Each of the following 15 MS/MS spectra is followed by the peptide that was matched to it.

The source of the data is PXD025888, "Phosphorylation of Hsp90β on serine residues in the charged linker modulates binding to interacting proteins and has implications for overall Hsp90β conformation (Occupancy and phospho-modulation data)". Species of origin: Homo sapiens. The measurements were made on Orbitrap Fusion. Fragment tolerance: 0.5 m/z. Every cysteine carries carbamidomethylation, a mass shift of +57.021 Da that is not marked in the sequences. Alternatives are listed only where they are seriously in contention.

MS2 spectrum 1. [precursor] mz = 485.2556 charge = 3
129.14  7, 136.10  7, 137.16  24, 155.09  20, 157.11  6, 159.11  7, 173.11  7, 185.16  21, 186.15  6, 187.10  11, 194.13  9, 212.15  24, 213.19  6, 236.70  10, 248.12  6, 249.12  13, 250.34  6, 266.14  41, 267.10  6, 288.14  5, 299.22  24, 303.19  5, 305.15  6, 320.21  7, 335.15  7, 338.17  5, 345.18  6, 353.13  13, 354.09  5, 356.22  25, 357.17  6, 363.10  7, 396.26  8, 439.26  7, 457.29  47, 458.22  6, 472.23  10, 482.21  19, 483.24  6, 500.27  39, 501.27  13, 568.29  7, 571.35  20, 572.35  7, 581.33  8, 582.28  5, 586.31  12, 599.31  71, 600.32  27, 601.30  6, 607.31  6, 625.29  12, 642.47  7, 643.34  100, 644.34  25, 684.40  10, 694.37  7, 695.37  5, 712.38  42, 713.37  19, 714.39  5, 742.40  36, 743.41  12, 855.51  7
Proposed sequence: HQSFVLVGETGSGK[Label:13C(6)15N(2)]
Estimated probability: 0.99
Other possibilities: none found
Theoretical neutral mass: 1452.7452 Da
Backbone bonds with an ion: 12 of 13
Protein match: ATP-dependent RNA helicase DHX15 (DHX15, O43143)
Position in protein: 153-166
Organism: Homo sapiens
Neutral mass: 1452.745 Da
Fragment matches: 137.16: y(1)-H2O, 155.09: y(1), 194.13: y(2)-H2O, 212.15: y(2), 248.12: b(2)-H2O, 249.12: b(2)-NH3, 266.14: b(2), 299.22: y(3), 335.15: b(3)-H2O, 338.17: y(4)-H2O, 353.13: b(3), 356.22: y(4), 357.17: y(4) M+1, 439.26: y(5)-H2O, 457.29: y(5), 458.22: y(5) M+1, 472.23: a(4), 482.21: b(4)-H2O, 500.27: b(4), 501.27: b(4) M+1, 568.29: y(6)-H2O, 571.35: a(5), 581.33: b(5)-H2O, 586.31: y(6), 599.31: b(5), 600.32: b(5) M+1, 625.29: y(7)-H2O, 643.34: y(7), 644.34: y(7) M+1, 684.40: a(6), 694.37: b(6)-H2O, 712.38: b(6), 713.37: b(6) M+1, 742.40: y(8), 743.41: y(8) M+1, 855.51: y(9)

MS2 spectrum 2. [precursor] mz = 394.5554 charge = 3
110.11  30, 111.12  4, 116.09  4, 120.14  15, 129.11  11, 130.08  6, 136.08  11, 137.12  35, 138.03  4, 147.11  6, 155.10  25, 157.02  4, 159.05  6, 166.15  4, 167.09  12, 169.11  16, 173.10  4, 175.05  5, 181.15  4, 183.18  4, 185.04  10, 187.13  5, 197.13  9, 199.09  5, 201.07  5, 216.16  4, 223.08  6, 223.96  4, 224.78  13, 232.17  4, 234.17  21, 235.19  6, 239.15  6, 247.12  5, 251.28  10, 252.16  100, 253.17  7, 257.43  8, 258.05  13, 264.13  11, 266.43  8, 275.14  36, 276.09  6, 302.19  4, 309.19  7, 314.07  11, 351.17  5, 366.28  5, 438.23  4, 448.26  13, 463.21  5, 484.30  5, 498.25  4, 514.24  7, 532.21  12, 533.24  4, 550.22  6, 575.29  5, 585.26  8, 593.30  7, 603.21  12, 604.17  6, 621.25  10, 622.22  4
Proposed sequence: HHTSSAIPVPK[Label:13C(6)15N(2)]
Estimated probability: 0.99
Other possibilities: none found
Theoretical neutral mass: 1180.6444 Da
Backbone bonds with an ion: 7 of 10
Protein match: UV radiation resistance-associated gene protein (UVRAG, Q9P2Y5)
Position in protein: 469-479
Organism: Homo sapiens
Neutral mass: 1180.644 Da
Fragment matches: 110.11: imm H, 137.12: y(1)-H2O, 155.10: y(1), 224.78: y(4)^2+, 234.17: y(2)-H2O, 247.12: a(2), 252.16: y(2), 275.14: b(2), 448.26: y(4), 463.21: b(4), 532.21: b(5)-H2O, 533.24: b(5)-H2O M+1, 550.22: b(5), 603.21: b(6)-H2O, 604.17: b(6)-H2O M+1, 621.25: b(6), 622.22: b(6) M+1

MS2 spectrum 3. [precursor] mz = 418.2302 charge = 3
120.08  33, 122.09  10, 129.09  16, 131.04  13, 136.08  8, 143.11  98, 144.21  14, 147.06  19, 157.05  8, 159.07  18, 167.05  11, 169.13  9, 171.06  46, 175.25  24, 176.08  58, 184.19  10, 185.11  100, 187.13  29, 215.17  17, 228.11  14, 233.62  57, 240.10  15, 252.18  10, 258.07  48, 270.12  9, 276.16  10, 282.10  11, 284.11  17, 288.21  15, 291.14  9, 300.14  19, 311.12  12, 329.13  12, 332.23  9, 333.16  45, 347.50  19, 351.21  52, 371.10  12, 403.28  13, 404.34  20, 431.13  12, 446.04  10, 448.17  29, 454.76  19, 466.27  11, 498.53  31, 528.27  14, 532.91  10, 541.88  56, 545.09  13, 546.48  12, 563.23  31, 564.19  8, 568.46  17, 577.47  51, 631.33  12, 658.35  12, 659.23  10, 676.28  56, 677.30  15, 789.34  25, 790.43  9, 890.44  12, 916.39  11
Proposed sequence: VASSTLLDDR[Label:13C(6)15N(4)]R[Label:13C(6)15N(4)]
Estimated probability: 0.99
Other possibilities: none found
Theoretical neutral mass: 1251.6686 Da
Backbone bonds with an ion: 8 of 10
Protein match: General vesicular transport factor p115 (USO1, O60763)
Position in protein: 30-40
Organism: Homo sapiens
Neutral mass: 1251.669 Da
Fragment matches: 143.11: a(2), 171.06: b(2), 176.08: y(2)^2+, 185.11: y(1), 233.62: y(3)^2+, 240.10: b(3)-H2O, 258.07: b(3), 333.16: y(2)-H2O, 351.21: y(2), 404.34: y(6)^2+, 454.76: y(7)^2+, 466.27: y(3), 498.53: y(8)^2+, 541.88: y(9)^2+, 577.47: y(10)^2+

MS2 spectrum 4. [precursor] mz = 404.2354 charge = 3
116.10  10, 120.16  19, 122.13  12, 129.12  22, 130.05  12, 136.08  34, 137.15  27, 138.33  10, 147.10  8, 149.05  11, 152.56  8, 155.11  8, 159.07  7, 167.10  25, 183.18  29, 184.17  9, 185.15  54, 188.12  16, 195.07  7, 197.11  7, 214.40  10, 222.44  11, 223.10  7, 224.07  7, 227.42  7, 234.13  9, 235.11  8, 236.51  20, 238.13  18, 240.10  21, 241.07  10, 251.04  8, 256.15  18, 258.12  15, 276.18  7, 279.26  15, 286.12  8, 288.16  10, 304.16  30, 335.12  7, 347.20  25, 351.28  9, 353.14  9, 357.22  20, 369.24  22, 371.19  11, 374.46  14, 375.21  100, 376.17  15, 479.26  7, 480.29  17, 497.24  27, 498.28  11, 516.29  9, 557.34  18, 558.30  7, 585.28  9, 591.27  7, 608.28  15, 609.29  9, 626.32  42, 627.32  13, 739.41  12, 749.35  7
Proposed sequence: R[Label:13C(6)15N(4)]HAPIEQLAR[Label:13C(6)15N(4)]
Estimated probability: 0.99
Other possibilities: none found
Theoretical neutral mass: 1209.6845 Da
Backbone bonds with an ion: 8 of 9
Protein match: Protein numb homolog (NUMB, P49757)
Position in protein: 264-273
Organism: Homo sapiens
Neutral mass: 1209.684 Da
Fragment matches: 152.56: b(2)^2+, 167.10: y(1)-H2O, 185.15: y(1), 188.12: b(3)^2+, 238.13: y(2)-H2O, 256.15: y(2), 276.18: a(2), 286.12: b(2)-H2O, 304.16: b(2), 347.20: a(3), 357.22: b(3)-H2O, 369.24: y(3), 375.21: b(3), 376.17: b(3) M+1, 479.26: y(4)-H2O, 480.29: y(4)-NH3, 497.24: y(4), 498.28: y(4) M+1, 585.28: b(5), 626.32: y(5), 627.32: y(5) M+1, 739.41: y(6)

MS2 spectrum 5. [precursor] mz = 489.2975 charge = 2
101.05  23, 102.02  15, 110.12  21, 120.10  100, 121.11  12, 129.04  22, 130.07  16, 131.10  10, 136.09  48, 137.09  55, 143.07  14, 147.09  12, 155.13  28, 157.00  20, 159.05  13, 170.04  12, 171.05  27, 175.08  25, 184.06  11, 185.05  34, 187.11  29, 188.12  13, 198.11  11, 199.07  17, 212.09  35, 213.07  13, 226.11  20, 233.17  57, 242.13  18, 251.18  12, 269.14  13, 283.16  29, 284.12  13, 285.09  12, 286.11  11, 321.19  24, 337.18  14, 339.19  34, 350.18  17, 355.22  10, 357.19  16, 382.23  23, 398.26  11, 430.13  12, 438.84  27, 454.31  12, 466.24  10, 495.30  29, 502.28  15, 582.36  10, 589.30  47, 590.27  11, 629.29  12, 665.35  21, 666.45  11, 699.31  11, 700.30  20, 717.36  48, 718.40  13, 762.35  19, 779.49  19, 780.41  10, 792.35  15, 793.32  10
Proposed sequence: TPNGIIVAGK[Label:13C(6)15N(2)]
Estimated probability: 0.99
Other possibilities: none found
Theoretical neutral mass: 976.5797 Da
Backbone bonds with an ion: 8 of 9
Protein match: Phosphorylase b kinase regulatory subunit beta (PHKB, Q93100)
Position in protein: 952-961
Organism: Homo sapiens
Neutral mass: 976.580 Da
Fragment matches: 137.09: y(1)-H2O, 155.13: y(1), 171.05: a(2), 199.07: b(2), 212.09: y(2), 283.16: y(3), 382.23: y(4), 438.84: y(9)^2+, 466.24: b(5)-NH3, 495.30: y(5), 665.35: y(7), 666.45: y(7) M+1, 779.49: y(8), 780.41: y(8) M+1

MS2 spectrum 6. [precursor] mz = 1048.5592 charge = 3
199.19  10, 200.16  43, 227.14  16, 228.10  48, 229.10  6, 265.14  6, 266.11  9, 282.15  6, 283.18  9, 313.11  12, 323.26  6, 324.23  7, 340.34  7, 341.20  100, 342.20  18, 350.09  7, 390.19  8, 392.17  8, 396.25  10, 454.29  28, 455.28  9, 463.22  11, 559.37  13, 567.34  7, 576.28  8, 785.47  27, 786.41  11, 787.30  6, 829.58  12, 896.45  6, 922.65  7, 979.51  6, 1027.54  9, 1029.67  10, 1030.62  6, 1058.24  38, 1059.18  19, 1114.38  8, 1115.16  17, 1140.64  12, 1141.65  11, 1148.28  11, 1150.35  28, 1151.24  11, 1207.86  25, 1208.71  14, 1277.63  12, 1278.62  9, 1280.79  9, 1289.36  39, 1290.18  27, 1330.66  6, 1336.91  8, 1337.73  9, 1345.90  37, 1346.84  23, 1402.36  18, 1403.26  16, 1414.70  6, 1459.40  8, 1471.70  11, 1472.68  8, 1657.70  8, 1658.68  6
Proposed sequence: NLLILYDAIGTLADSVGHHLNQPEYIQK[Label:13C(6)15N(2)]
Estimated probability: 0.99
Other possibilities: none found
Theoretical neutral mass: 3142.6542 Da
Backbone bonds with an ion: 19 of 27
Protein match: Transportin-2 (TNPO2, O14787)
Position in protein: 534-561
Organism: Homo sapiens
Neutral mass: 3142.656 Da
Fragment matches: 200.16: a(2), 228.10: b(2), 265.14: y(2)-H2O, 266.11: y(2)-NH3, 283.18: y(2), 313.11: a(3), 323.26: b(3)-H2O, 324.23: b(3)-NH3, 341.20: b(3), 396.25: y(3), 454.29: b(4), 455.28: b(4) M+1, 559.37: y(4), 567.34: b(5), 785.47: y(6), 786.41: y(6) M+1, 829.58: y(14)^2+, 896.45: y(7)-NH3, 922.65: y(16)^2+, 1027.54: y(8), 1029.67: y(18)^2+ or b(9), 1058.24: y(19)^2+, 1114.38: y(20)^2+, 1140.64: y(9), 1141.65: y(9) M+1, 1150.35: y(21)^2+, 1207.86: y(22)^2+, 1277.63: y(10), 1278.62: y(10) M+1, 1289.36: y(23)^2+, 1336.91: y(24)-H2O^2+, 1345.90: y(24)^2+, 1402.36: y(25)^2+, 1414.70: y(11), 1471.70: y(12), 1472.68: y(12) M+1, 1657.70: y(14), 1658.68: y(14) M+1

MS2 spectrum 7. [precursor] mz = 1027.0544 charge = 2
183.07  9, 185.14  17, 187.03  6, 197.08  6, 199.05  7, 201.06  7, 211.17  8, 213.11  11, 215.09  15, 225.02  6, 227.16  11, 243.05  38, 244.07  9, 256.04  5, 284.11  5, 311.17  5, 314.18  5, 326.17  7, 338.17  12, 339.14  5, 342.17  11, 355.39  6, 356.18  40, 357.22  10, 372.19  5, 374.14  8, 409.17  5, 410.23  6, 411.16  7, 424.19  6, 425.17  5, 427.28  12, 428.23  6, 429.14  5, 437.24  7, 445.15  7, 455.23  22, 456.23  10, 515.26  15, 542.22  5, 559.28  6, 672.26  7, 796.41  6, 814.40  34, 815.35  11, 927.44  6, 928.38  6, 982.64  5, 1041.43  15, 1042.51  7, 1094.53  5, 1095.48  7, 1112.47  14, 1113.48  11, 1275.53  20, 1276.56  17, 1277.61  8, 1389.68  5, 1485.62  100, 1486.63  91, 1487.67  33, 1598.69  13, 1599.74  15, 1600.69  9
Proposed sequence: ELLVLPIYANLPSDMQAR[Label:13C(6)15N(4)]
Estimated probability: 0.99
Other possibilities: none found
Theoretical neutral mass: 2052.0953 Da
Backbone bonds with an ion: 12 of 17
Protein match: Pre-mRNA-splicing factor ATP-dependent RNA helicase DHX16 (DHX16, O60231)
Position in protein: 641-658
Organism: Homo sapiens
Neutral mass: 2052.094 Da
Fragment matches: 185.14: y(1), 215.09: a(2), 225.02: b(2)-H2O, 243.05: b(2), 256.04: y(2), 338.17: b(3)-H2O, 356.18: b(3), 357.22: b(3) M+1, 427.28: a(4), 437.24: b(4)-H2O, 455.23: b(4), 515.26: y(4), 796.41: y(7)-H2O, 814.40: y(7), 815.35: y(7) M+1, 927.44: y(8), 1041.43: y(9), 1042.51: y(9) M+1, 1094.53: y(10)-H2O, 1095.48: y(10)-NH3, 1112.47: y(10), 1113.48: y(10) M+1, 1275.53: y(11), 1276.56: y(11) M+1, 1485.62: y(13), 1486.63: y(13) M+1, 1598.69: y(14), 1599.74: y(14) M+1

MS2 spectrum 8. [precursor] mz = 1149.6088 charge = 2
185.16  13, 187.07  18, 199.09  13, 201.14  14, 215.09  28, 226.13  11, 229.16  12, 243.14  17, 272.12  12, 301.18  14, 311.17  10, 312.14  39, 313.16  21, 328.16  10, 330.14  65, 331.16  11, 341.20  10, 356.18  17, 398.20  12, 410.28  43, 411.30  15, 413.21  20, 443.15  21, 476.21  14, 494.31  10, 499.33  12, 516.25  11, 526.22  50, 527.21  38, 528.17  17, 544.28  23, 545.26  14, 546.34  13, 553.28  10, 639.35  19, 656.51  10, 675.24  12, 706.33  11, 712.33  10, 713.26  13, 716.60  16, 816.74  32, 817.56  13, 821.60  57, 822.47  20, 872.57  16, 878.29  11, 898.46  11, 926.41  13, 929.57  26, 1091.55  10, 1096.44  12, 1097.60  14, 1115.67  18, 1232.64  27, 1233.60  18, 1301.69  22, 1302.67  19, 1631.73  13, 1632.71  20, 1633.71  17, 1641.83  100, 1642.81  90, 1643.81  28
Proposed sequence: DVDLTLPGWGEWGGVGLK[Label:13C(6)15N(2)]PSAK[Label:13C(6)15N(2)]
Estimated probability: 0.99
Other possibilities: none found
Theoretical neutral mass: 2297.2027 Da
Backbone bonds with an ion: 14 of 21
Neutral mass: 2297.203 Da
Fragment matches: 187.07: a(2), 215.09: b(2), 226.13: y(2), 312.14: b(3)-H2O, 313.16: y(3), 330.14: b(3), 410.28: y(4), 411.30: y(4) M+1, 443.15: b(4), 516.25: a(5), 526.22: b(5)-H2O, 544.28: b(5), 546.34: y(5), 639.35: b(6)-H2O, 716.60: y(7), 821.60: y(16)^2+, 872.57: y(9), 929.57: y(10), 1097.60: y(11)-H2O, 1115.67: y(11), 1301.69: y(13), 1302.67: y(13) M+1, 1641.83: y(16), 1642.81: y(16) M+1

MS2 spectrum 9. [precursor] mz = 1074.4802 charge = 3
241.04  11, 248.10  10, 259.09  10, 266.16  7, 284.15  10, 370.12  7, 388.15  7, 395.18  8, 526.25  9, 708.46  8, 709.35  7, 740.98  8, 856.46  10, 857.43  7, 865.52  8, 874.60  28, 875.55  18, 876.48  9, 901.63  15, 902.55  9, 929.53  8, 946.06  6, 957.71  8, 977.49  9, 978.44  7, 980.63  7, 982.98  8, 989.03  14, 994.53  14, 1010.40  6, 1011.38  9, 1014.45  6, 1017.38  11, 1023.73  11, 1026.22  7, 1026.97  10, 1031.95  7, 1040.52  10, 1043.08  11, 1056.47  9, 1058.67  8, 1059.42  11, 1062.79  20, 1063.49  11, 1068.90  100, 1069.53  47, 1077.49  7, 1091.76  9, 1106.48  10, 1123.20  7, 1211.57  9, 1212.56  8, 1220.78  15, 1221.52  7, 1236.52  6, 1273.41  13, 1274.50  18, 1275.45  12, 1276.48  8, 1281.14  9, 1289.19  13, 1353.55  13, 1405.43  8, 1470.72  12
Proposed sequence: EEEEEK[Label:13C(6)15N(2)]EEEK[Label:13C(6)15N(2)]DK[Label:13C(6)15N(2)]GDEEEEGEEK[Label:13C(6)15N(2)]LEEK[Label:13C(6)15N(2)]
Estimated probability: 0.99
Other possibilities: none found
Theoretical neutral mass: 3220.4187 Da
Backbone bonds with an ion: 13 of 25
Protein match: Calnexin (CANX, P27824)
Position in protein: 526-551
Organism: Homo sapiens
Neutral mass: 3220.419 Da
Fragment matches: 241.04: b(2)-H2O, 259.09: b(2), 266.16: y(2)-H2O, 284.15: y(2), 370.12: b(3)-H2O, 388.15: b(3), 395.18: y(3)-H2O, 526.25: y(4), 901.63: y(15)^2+, 929.53: b(15)^2+, 977.49: y(8), 1026.97: y(17)^2+, 1040.52: b(8), 1058.67: b(17)^2+, 1068.90: precursor-H2O^3+, 1091.76: y(18)^2+, 1106.48: y(9), 1123.20: b(18)^2+, 1211.57: y(20)-H2O^2+, 1220.78: y(20)^2+, 1353.55: y(22)^2+, 1405.43: b(23)^2+

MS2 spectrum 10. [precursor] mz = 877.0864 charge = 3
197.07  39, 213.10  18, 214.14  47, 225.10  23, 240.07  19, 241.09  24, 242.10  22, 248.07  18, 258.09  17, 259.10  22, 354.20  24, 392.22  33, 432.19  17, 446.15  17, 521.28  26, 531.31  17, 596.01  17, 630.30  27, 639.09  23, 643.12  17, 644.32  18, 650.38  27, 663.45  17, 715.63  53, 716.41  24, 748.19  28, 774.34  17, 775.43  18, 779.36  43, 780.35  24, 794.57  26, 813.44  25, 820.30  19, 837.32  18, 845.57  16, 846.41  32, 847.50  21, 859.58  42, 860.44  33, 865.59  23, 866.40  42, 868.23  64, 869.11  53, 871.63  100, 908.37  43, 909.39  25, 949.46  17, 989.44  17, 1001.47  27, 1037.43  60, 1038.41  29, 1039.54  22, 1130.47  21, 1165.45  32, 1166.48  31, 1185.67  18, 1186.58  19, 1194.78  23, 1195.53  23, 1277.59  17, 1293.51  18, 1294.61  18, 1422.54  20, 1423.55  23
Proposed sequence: QLEEEK[Label:13C(6)15N(2)]NSLQEQQEEEEEAR[Label:13C(6)15N(4)]K[Label:13C(6)15N(2)]
Estimated probability: 0.99
Other possibilities: none found
Theoretical neutral mass: 2628.2361 Da
Backbone bonds with an ion: 12 of 20
Protein match: Myosin-10 (MYH10, P35580)
Position in protein: 1340-1360
Organism: Homo sapiens
Neutral mass: 2628.237 Da
Fragment matches: 197.07: y(3)^2+, 214.14: a(2), 225.10: b(2)-NH3, 354.20: b(3)-NH3, 392.22: y(3), 521.28: y(4), 650.38: y(5), 779.36: y(6), 780.35: y(6) M+1, 908.37: y(7), 909.39: y(7) M+1, 949.46: b(8)-NH3, 1001.47: y(16)^2+, 1037.43: y(8), 1038.41: y(8) M+1, 1130.47: y(18)^2+, 1165.45: y(9), 1185.67: y(19)-H2O^2+, 1194.78: y(19)^2+, 1293.51: y(10), 1422.54: y(11)

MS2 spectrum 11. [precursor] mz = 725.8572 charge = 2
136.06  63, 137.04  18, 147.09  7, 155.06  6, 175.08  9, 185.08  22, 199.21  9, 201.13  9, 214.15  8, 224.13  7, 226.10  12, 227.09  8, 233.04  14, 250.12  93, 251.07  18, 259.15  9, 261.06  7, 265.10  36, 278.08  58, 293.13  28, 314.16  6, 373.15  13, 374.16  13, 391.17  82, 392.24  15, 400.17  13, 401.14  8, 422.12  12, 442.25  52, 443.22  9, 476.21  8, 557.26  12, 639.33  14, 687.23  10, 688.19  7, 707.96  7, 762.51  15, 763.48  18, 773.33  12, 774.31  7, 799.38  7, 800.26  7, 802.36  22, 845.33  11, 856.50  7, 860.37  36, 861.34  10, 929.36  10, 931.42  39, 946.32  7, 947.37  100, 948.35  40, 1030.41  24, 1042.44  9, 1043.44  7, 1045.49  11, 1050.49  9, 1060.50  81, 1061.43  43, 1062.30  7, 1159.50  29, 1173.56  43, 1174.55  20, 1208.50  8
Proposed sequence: NYLLSSSEDGTVR[Label:13C(6)15N(4)]
Estimated probability: 0.99
Other possibilities: none found
Theoretical neutral mass: 1449.6975 Da
Backbone bonds with an ion: 8 of 12
Protein match: Transcription initiation factor TFIID subunit 5 (TAF5, Q15542)
Position in protein: 556-568
Organism: Homo sapiens
Neutral mass: 1449.700 Da
Fragment matches: 136.06: imm Y, 185.08: y(1), 250.12: a(2), 261.06: b(2)-NH3, 278.08: b(2), 373.15: b(3)-H2O, 391.17: b(3), 392.24: b(3) M+1, 442.25: y(4), 443.22: y(4) M+1, 476.21: a(4), 557.26: y(5), 773.33: y(7), 774.31: y(7) M+1, 860.37: y(8), 861.34: y(8) M+1, 929.36: y(9)-H2O, 947.37: y(9), 948.35: y(9) M+1, 1042.44: y(10)-H2O, 1060.50: y(10), 1061.43: y(10) M+1, 1173.56: y(11), 1174.55: y(11) M+1

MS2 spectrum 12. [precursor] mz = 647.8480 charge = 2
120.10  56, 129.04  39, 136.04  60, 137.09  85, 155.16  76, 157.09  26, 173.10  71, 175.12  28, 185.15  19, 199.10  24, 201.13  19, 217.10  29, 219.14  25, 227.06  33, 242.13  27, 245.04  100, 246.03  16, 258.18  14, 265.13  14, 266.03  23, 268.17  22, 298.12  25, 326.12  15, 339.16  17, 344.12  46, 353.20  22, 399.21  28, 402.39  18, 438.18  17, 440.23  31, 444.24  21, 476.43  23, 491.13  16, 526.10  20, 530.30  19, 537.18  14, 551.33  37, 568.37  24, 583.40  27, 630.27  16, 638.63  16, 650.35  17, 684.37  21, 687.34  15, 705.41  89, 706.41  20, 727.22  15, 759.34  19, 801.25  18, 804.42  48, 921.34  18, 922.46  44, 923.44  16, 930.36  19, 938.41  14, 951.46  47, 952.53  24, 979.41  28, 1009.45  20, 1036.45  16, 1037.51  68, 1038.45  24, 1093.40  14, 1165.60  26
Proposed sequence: EDVFVHQTAIK[Label:13C(6)15N(2)]
Estimated probability: 0.99
Other possibilities: none found
Theoretical neutral mass: 1293.6809 Da
Backbone bonds with an ion: 10 of 10
Neutral mass: 1293.681 Da
Fragment matches: 120.10: imm F, 137.09: y(1)-H2O, 155.16: y(1), 217.10: a(2), 227.06: b(2)-H2O, 245.04: b(2), 268.17: y(2), 326.12: b(3)-H2O, 339.16: y(3), 344.12: b(3), 353.20: y(6)^2+, 440.23: y(4), 476.43: y(8)^2+, 491.13: b(4), 551.33: y(5)-NH3, 568.37: y(5), 583.40: y(10)^2+, 687.34: y(6)-H2O, 705.41: y(6), 706.41: y(6) M+1, 727.22: b(6), 804.42: y(7), 938.41: b(8)-H2O, 951.46: y(8), 952.53: y(8) M+1, 1009.45: b(9)-H2O, 1165.60: y(10)

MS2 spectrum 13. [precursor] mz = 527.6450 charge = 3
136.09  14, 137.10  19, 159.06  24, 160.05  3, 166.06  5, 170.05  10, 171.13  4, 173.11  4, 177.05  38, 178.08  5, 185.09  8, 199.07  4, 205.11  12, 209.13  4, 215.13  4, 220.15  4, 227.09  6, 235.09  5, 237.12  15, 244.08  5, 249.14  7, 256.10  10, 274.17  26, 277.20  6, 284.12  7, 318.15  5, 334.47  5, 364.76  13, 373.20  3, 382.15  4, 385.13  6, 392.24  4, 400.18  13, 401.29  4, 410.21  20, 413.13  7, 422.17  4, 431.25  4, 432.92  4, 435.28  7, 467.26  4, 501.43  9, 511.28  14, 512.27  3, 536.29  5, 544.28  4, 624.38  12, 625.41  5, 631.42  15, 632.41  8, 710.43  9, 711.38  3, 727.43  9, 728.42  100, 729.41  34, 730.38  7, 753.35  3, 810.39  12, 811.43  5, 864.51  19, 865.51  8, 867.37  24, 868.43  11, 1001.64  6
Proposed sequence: GFIYVHK[Label:13C(6)15N(2)]PPVHIR[Label:13C(6)15N(4)]
Estimated probability: 0.99
Other possibilities: none found
Theoretical neutral mass: 1579.9106 Da
Backbone bonds with an ion: 8 of 12
Protein match: FACT complex subunit SSRP1 (SSRP1, Q08945)
Position in protein: 358-370
Organism: Homo sapiens
Neutral mass: 1579.913 Da
Fragment matches: 136.09: imm Y, 177.05: a(2), 185.09: y(1), 205.11: b(2), 318.15: b(3), 364.76: y(6)^2+, 432.92: y(7)^2+, 435.28: y(3), 501.43: y(8)^2+, 631.42: y(5), 728.42: y(6), 729.41: y(6) M+1, 864.51: y(7), 865.51: y(7) M+1, 1001.64: y(8)

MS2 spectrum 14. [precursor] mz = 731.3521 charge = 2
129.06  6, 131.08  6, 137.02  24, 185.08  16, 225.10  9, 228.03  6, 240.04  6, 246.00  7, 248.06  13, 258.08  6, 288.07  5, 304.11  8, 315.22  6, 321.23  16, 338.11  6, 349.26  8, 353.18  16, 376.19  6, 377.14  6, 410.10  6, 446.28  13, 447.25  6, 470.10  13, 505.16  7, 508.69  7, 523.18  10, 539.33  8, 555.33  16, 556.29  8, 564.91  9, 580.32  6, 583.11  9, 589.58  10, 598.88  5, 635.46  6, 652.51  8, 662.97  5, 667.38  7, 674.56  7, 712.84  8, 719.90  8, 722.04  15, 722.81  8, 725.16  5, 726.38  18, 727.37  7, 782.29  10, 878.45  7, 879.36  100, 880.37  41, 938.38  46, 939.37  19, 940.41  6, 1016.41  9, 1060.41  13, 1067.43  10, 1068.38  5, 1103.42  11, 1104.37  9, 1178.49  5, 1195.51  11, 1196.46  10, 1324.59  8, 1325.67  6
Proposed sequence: SASLSHPGGEGEPAR[Label:13C(6)15N(4)]
Estimated probability: 0.99
Other possibilities: none found
Theoretical neutral mass: 1460.6883 Da
Backbone bonds with an ion: 10 of 14
Protein match: Protein Shroom1 (SHROOM1, Q2M3G4)
Position in protein: 186-200
Organism: Homo sapiens
Neutral mass: 1460.690 Da
Fragment matches: 131.08: a(2), 185.08: y(1), 228.03: b(3)-H2O, 246.00: b(3), 353.18: y(3), 446.28: b(5), 508.69: y(10)^2+, 539.33: y(5), 555.33: a(6) or b(12)^2+, 583.11: b(6), 652.51: y(13)^2+, 725.16: y(7), 782.29: y(8), 879.36: y(9), 880.37: y(9) M+1, 1016.41: y(10), 1103.42: y(11), 1104.37: y(11) M+1, 1178.49: a(13)

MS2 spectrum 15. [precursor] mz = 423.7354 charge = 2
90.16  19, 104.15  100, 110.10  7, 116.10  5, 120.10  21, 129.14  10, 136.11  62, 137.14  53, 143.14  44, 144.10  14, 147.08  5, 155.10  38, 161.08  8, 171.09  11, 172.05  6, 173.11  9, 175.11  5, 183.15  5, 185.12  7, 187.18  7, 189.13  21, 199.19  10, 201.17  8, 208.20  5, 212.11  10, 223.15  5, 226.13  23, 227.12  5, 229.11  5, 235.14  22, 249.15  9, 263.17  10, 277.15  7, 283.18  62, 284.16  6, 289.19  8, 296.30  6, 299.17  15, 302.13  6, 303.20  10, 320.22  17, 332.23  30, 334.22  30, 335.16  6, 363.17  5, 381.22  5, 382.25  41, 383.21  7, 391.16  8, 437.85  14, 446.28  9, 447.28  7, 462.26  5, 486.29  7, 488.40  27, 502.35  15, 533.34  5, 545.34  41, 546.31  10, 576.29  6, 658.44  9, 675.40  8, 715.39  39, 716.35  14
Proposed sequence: MGIYVGAK[Label:13C(6)15N(2)]
Estimated probability: 0.99
Other possibilities: none found
Theoretical neutral mass: 845.4561 Da
Backbone bonds with an ion: 7 of 7
Neutral mass: 845.456 Da
Fragment matches: 136.11: imm Y, 155.10: y(1), 161.08: a(2), 171.09: b(2)-H2O, 189.13: b(2), 208.20: y(2)-H2O, 226.13: y(2), 283.18: y(3), 302.13: b(3), 382.25: y(4), 383.21: y(4) M+1, 545.34: y(5), 658.44: y(6), 715.39: y(7), 716.35: y(7) M+1